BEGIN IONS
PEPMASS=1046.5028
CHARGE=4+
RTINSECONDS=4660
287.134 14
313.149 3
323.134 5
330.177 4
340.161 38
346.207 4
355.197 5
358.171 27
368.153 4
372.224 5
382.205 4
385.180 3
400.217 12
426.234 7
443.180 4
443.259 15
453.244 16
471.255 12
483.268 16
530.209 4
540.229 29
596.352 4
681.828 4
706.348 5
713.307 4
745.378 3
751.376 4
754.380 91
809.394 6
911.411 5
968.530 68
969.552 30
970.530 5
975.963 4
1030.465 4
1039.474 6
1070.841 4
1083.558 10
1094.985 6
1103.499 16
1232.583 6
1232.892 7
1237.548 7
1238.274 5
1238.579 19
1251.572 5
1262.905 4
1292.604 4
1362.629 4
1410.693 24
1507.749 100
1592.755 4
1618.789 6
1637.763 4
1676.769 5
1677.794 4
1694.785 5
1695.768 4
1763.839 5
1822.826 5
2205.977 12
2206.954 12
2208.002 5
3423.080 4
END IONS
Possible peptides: {"LSAGAAPSEESPERPVEPTEEQQQQPPTEDPQFLHQAK": "90%"}
Precursor error: +1.0 ppm; Share of listed intensity explained: 62%; Backbone bonds with an ion: 11 of 37; From protein: Synapse-associated protein 1 (Syap1, Q9D5V6); Species: Mus musculus; Neutral mass: 4181.982 Da; Order not shown by the fragments: L1-A5, P7-E17, P18-Q23, P27-E29, P31-F33, Q36-K38
Fragment ions:
* 287.134 = internal SAGA
* 346.207 = y3+
* 372.224 = a5+
* 382.205 = b5-H2O+
* 385.180 = internal QQQ
* 400.217 = b5+
* 443.259 = a6+
* 453.244 = b6-H2O+
* 471.255 = b6+
* 483.268 = y4+
* 530.209 = internal PSEES
* 540.229 = internal PPTED
* 596.352 = y5+
* 713.307 = internal PTEEQQ
* 745.378 = y13-H2O++
* 754.380 = y13++
* 809.394 = y14-H2O++
* 968.530 = y8+
* 1083.558 = y9+
* 1238.579 = y21++
* 1410.693 = y12+
* 1507.749 = y13+
* 1618.789 = y14-NH3+
* 1763.839 = y15+

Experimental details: Species: Mus musculus. Sample details: material: whole brain; genotype: microglia-specific Grb2 knockout (Cx3cr1-Cre Grb2 fl/fl); health: hydrocephalus. Protease used: trypsin. Fragmentation by HCD; spectra measured on Q Exactive Plus.